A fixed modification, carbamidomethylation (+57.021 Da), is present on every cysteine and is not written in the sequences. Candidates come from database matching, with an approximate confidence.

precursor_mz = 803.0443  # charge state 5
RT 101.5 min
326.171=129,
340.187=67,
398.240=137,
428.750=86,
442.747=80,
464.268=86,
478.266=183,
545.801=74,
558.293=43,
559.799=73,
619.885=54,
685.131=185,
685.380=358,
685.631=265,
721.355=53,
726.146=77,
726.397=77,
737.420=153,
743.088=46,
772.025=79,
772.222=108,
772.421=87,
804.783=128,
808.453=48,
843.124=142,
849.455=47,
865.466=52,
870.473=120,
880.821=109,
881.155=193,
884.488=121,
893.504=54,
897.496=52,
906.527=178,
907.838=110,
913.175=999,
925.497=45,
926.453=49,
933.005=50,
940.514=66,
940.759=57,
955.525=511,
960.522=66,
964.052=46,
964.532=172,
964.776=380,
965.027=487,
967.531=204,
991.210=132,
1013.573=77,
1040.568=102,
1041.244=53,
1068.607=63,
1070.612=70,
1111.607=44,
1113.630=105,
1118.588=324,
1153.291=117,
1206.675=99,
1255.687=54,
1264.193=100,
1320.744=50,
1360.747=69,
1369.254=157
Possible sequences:
1. [Carbamyl]-IPTAKPELFAYPLDWSIVDSILMERRIRPWINK, 90%
Modifications: carbamylation on the N-terminus; Formula: C187H292N48O48S; Theoretical neutral mass: 4010.1604 Da; Error: +6.1 ppm; Bond coverage: 13 of 32; From protein: RNA-binding protein 25 (RBM25, P49756); Position in protein: 745-777
Fragment matches:
m/z 326.171: internal-PLD
m/z 340.187: internal-PEL
m/z 398.240: internal-PTAK
m/z 558.293: internal-PELFA
m/z 619.885: y9++
m/z 721.355: internal-PELFAY
m/z 804.783: y19+++
m/z 843.124: y20+++
m/z 880.821: y21+++
m/z 881.155: y21+++ isotope
m/z 893.504: b8
m/z 906.527: y14++
m/z 913.175: y22+++
m/z 955.525: y15-NH3++
m/z 964.052: y15++
m/z 967.531: y23+++
m/z 991.210: y24+++
m/z 1013.573: y16++
m/z 1040.568: b9
m/z 1111.607: b10
m/z 1113.630: y18++
m/z 1153.291: y28+++
m/z 1206.675: y19++
m/z 1255.687: y20-NH3++
m/z 1264.193: y20++
m/z 1320.744: y21++
m/z 1360.747: y22-NH3++
m/z 1369.254: y22++

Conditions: Sample organism: Homo sapiens. Conditions of this sample: strain: U2OS; treatment: hydroxyurea; time: 24 h; extract: His10-SUMO-2 conjugate purification (denaturing). Proteolysis: trypsin. Fragmentation mode: HCD.